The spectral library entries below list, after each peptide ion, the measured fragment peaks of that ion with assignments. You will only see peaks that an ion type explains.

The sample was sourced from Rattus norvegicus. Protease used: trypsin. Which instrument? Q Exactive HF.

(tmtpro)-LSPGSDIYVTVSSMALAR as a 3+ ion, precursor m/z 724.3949
136.076;36 (imm(Y))
173.128;5 (internal VT-CO)
175.119;8 (y(1))
201.123;6 (internal VT)
246.156;3 (y(2))
357.140;13 (internal PGSD)
377.149;3 (internal SSMA)
418.298;11 (b(1))
430.277;4 (y(4))
487.320;4 (b(2)-H2O)
505.331;33 (b(2))
561.318;5 (y(5))
648.350;14 (y(6))
659.404;6 (b(4))
735.382;44 (y(7))
746.437;5 (b(5))
816.437;6 (y(8)-H2O)
834.450;24 (y(8))
843.453;7 (b(6)-H2O)
861.464;100 (b(6))
917.486;3 (y(9)-H2O)
935.497;53 (y(9))
946.554;5 (a(7))
974.548;51 (b(7))
1034.566;25 (y(10))
1137.612;16 (b(8))
1197.630;18 (y(11))
1319.715;3 (b(10)-H2O)
Match probability: 0.99

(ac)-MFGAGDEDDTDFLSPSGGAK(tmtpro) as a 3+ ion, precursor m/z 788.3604
120.081;91 (imm(F))
146.064;5 (a(1))
157.097;12 (internal SP-CO)
185.092;12 (internal SP)
205.097;16 (internal FG)
305.215;8 (tag ion)
321.127;22 (b(2))
378.148;37 (b(3))
449.186;6 (b(4))
451.320;38 (y(1))
522.357;13 (y(2))
579.379;22 (y(3))
636.401;36 (y(4))
723.432;38 (y(5))
802.475;6 (y(6)-H2O)
820.485;100 (y(6))
907.517;36 (y(7))
1020.602;7 (y(8))
Match probability: 0.99

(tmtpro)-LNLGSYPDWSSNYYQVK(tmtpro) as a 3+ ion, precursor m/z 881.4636
136.076;49 (imm(Y))
159.092;34 (imm(W))
213.087;18 (internal PD)
305.214;10 (tag ion)
399.166;11 (internal PDW)
418.299;16 (b(1))
451.320;85 (y(1))
486.198;7 (internal PDWS)
532.342;21 (b(2))
550.388;59 (y(2))
645.426;20 (b(3))
660.437;7 (y(3)-H2O)
661.420;17 (y(3)-NH3)
678.447;41 (y(3))
687.273;7 (internal PDWSSN)
702.447;22 (b(4))
761.485;9 (a(5))
771.468;31 (b(5)-H2O)
789.479;63 (b(5))
841.510;52 (y(4))
924.548;28 (a(6))
934.532;38 (b(6)-H2O)
952.543;100 (b(6))
1004.575;12 (y(5))
1164.623;49 (b(8))
1205.650;7 (y(7))
1292.679;8 (y(8))
1350.701;13 (b(9))
1801.871;10 (b(13))
Match probability: 0.99

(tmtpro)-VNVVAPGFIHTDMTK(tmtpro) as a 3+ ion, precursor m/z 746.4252
110.071;55 (imm(H))
120.081;15 (imm(F))
155.081;8 (internal PG)
239.114;7 (internal HT)
302.150;13 (internal PGF)
305.215;8 (tag ion)
376.288;5 (a(1))
404.283;15 (b(1))
451.320;15 (y(1))
518.326;17 (b(2))
552.368;17 (y(2))
589.399;9 (a(3))
617.394;46 (b(3))
683.409;24 (y(3))
716.463;62 (b(4))
787.500;100 (b(5))
798.435;34 (y(4))
899.482;52 (y(5))
941.574;15 (b(7))
1018.532;23 (y(6)-H2O)
1036.542;53 (y(6))
1060.647;7 (a(8))
1088.643;23 (b(8))
1149.626;7 (y(7))
1201.727;21 (b(9))
1338.786;8 (b(10))
1432.757;9 (y(10)-H2O)
1450.769;32 (y(10))
1521.804;9 (y(11))
1554.860;13 (b(12))
Match probability: 0.99